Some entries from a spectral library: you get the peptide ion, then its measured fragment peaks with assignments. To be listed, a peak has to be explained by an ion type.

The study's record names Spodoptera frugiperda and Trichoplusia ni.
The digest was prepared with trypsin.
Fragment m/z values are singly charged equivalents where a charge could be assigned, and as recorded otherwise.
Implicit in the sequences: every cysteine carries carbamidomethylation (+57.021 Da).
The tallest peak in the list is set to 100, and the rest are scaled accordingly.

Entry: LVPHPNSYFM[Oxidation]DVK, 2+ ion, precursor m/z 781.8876
129.102(5) (y1-H2O) / 130.087(4) (y1-NH3) / 147.113(7) (y1) / 185.165(9) (a2)
213.159(5) (b2) / 246.182(10) (y2) / 419.279(2) (a4) / 447.274(3) (b4)
508.242(2) (y4) / 655.310(2) (y5) / 905.408(2) (y7) / 955.456(3) (y8-CH4SO)
1019.450(4) (y8) / 1052.506(62) (y9-CH4SO) / 1098.490(5) (y9-H2O) / 1116.504(100) (y9)
1189.568(5) (y10-CH4SO) / 1235.546(5) (y10-H2O) / 1253.568(17) (y10) / 1286.619(18) (y11-CH4SO)
1317.600(3) (b11) / 1350.615(33) (y11) / 1562.771(8) (p)
How sure: 99%

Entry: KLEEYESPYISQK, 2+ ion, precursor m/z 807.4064
129.103(100) (y1-H2O) / 147.113(35) (y1) / 201.123(14) (internal IS) / 216.099(14) (internal SQ)
242.188(13) (b2) / 257.160(13) (y2-H2O) / 258.145(12) (y2-NH3) / 362.204(69) (y3)
371.230(8) (b3) / 461.243(13) (internal SPYI) / 475.292(15) (y4) / 735.405(59) (y6)
822.440(33) (y7) / 861.404(10) (b7-H2O) / 879.409(34) (b7) / 951.477(16) (y8)
1114.537(33) (y9) / 1139.533(33) (b9) / 1243.596(34) (y10) / 1321.612(10) (b11-H2O)
1372.623(39) (y11) / 1485.682(13) (y12)
How sure: 99%

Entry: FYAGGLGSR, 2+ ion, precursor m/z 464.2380
120.081(27) (imm F) / 136.076(27) (imm Y) / 158.092(1) (y1-NH3) / 175.119(2) (y1)
207.114(2) (internal YA-CO) / 235.108(1) (internal YA) / 283.144(49) (a2) / 302.146(2) (y3-NH3)
311.139(12) (b2) / 319.171(2) (y3) / 489.280(5) (y5) / 529.274(1) (y6-NH3)
546.300(30) (y6) / 599.323(1) (y7-H2O) / 600.312(2) (y7-NH3) / 617.337(100) (y7)
780.401(20) (y8)
How sure: 99%